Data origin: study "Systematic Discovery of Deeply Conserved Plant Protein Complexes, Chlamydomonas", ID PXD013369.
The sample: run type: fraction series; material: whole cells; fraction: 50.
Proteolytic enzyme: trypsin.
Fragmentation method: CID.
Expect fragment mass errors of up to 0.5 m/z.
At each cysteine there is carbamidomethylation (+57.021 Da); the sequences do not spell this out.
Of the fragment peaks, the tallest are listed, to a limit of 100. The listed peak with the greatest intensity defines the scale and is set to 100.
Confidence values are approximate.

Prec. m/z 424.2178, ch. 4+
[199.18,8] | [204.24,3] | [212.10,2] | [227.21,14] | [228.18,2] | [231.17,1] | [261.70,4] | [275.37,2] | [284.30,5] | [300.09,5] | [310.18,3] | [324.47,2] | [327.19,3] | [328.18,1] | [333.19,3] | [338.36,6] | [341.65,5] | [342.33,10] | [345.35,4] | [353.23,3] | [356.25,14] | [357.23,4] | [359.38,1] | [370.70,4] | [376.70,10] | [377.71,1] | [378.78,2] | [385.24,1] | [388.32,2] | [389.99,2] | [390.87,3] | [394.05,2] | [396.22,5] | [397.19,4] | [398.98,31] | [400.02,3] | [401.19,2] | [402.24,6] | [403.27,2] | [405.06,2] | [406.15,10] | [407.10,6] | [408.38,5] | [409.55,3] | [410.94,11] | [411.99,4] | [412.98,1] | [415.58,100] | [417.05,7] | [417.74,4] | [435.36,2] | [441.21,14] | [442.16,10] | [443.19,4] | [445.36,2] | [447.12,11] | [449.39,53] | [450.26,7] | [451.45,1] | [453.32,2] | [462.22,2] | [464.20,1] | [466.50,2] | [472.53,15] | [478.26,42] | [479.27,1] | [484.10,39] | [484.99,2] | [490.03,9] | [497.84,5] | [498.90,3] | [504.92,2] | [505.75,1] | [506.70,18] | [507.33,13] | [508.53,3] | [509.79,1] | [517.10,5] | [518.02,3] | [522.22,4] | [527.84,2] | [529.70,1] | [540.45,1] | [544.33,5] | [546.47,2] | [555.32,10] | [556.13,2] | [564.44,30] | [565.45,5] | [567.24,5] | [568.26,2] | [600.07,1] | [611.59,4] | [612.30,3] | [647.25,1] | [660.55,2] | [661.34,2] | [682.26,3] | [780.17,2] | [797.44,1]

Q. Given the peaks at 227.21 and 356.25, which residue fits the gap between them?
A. Gap of 129.04 observed, consistent with residue mass 129.04 for glutamate (E).

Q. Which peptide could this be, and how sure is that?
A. LLEPNDDTLNEHKR (firm, 99%)

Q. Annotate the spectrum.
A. 342.33 is y5²⁺; 449.39 is y7²⁺; 564.44 is y9²⁺; 376.70 is y9³⁺; 447.12 is y11³⁺; 490.03 is y12³⁺; 227.21 is b2; 356.25 is b3; 567.24 is b5; 682.26 is b6; 555.32 is y9-H2O²⁺; 199.18 is a2; 398.98 is y6²⁺ or b7²⁺; 506.70 is y8²⁺ or b9²⁺; 357.23 is b3 M+1; 568.26 is b5 M+1

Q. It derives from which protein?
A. Branchpoint-bridging protein (CHLRE_09g386731v5, A0A2K3DCF2), residues 374 to 387.

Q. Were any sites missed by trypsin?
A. The enzyme failed to cut after K13, giving a count of 1.

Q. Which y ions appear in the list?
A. y5, y7, y9, y11 and y12.

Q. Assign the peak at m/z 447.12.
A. The peak at m/z 447.12 is y11³⁺: the last 11 residues (PNDDTLNEHKR), charge 3+.